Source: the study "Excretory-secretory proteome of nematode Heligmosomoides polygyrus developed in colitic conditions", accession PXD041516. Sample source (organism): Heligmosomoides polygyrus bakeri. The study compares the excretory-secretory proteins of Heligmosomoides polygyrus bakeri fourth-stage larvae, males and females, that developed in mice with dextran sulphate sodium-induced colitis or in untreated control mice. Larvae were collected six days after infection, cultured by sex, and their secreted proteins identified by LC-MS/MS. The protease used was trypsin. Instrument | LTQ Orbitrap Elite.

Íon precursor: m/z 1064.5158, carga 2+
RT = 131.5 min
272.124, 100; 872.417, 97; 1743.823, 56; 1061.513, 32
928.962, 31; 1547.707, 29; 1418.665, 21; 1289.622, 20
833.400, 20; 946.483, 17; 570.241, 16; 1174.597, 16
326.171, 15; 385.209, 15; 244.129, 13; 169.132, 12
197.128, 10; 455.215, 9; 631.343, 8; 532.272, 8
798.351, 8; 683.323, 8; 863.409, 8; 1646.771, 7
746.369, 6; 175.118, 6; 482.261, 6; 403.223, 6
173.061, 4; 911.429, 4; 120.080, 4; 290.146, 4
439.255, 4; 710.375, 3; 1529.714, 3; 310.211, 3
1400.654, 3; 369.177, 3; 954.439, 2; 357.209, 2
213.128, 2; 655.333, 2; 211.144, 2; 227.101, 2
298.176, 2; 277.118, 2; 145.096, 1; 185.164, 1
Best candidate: DGVLPVEEDIDLSDVELDR
How sure: very high
Modified residues: none
Monoisotopic mass: 2127.0219 Da
Explained intensity: 93%
Taxon: Heligmosomoides polygyrus
Neutral mass: 2127.017 Da
Marked peaks: 169.132: internal-PV-CO | 175.118: y1 | 197.128: internal-PV | 211.144: internal-LP | 244.129: a3 | 272.124: b3 | 290.146: y2 | 310.211: internal-VLP | 326.171: internal-PVE | 385.209: b4 | 439.255: internal-LPVE | 455.215: internal-PVEE | 482.261: b5 | 532.272: y4 | 570.241: internal-PVEED | 631.343: y5 | 683.323: internal-PVEEDI | 710.375: b7 | 746.369: y6 | 833.400: y7 | 863.409: y15-H2O^2 | 872.417: y15^2 | 928.962: y16^2 | 946.483: y8 | 954.439: b9 | 1061.513: y9 | 1174.597: y10 | 1289.622: y11 | 1400.654: y12-H2O | 1418.665: y12 | 1529.714: y13-H2O | 1547.707: y13 | 1646.771: y14 | 1743.823: y15